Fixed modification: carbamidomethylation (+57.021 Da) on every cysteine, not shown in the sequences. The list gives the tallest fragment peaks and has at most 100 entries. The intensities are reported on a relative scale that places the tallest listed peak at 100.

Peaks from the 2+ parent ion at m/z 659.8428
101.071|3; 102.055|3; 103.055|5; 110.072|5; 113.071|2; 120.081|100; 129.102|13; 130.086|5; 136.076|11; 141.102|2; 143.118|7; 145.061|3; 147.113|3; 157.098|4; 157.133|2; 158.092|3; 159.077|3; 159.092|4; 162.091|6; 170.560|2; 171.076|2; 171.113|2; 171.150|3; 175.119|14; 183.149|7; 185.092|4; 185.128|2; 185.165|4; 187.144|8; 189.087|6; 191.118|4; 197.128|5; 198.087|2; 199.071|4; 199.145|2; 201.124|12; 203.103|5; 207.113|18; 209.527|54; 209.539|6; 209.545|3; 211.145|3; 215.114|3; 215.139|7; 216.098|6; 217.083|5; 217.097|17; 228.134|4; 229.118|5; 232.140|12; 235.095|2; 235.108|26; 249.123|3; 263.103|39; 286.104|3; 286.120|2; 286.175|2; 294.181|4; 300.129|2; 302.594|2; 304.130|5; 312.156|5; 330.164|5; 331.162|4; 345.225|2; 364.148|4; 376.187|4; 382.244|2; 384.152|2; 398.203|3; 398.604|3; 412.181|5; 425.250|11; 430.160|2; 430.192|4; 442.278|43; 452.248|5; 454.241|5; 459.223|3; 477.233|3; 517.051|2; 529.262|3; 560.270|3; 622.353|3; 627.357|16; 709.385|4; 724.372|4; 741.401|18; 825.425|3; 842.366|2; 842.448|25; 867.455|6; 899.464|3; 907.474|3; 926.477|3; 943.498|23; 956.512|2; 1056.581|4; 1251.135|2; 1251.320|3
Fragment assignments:
y1 +R: 175.119
y2 +G: 232.140
y3 +L: 345.225
y4 +P: 442.278
y6 +GQ: 627.357
y7 +N: 741.401
y8 +T: 842.448
y9 +T: 943.498
y10 +I: 1056.581
b2 +FD: 263.103
b3 +I: 376.187
b4 +T: 477.233
y1-NH3: 158.092
y2-NH3: 215.114
y4-NH3: 425.250
y7-NH3: 724.372
y8-NH3: 825.425
y9-NH3: 926.477
b4-H2O: 459.223
b5-H2O: 560.270
a2: 235.108
int LG-CO: 143.118
int LG: 171.113
int PL-CO: 183.149
int TT-H2O: 185.092
int IT-CO: 187.144
int IT-H2O: 197.128
int TN-H2O: 198.087
int DI-CO: 201.124
int TT: 203.103
int PL: 211.145
int IT: 215.139
int TN: 216.098
int DI: 229.118
int NGQ: 300.129
int DIT-H2O: 312.156
int DIT: 330.164
imm(Q): 101.071
imm(F): 120.081
Peptide call: FDITTNGQPLGR
Chance of being right: 99%
Other possibilities: none found
Chemical formula: C57H91N17O19 | Precursor error: +2.5 ppm | Intensity explained: 60% | Bonds covered: 9 of 11 | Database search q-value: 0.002 | Neutral mass: 1317.671 Da | Cleavage: one end was not made by the enzyme | Order not fixed by the main ion series: F1-D2, G7-Q8

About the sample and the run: Sample: Macrostomum lignano. Conditions of this sample: strain: DV1. Digestion protease: trypsin. Instrument and fragmentation method: Q Exactive, HCD.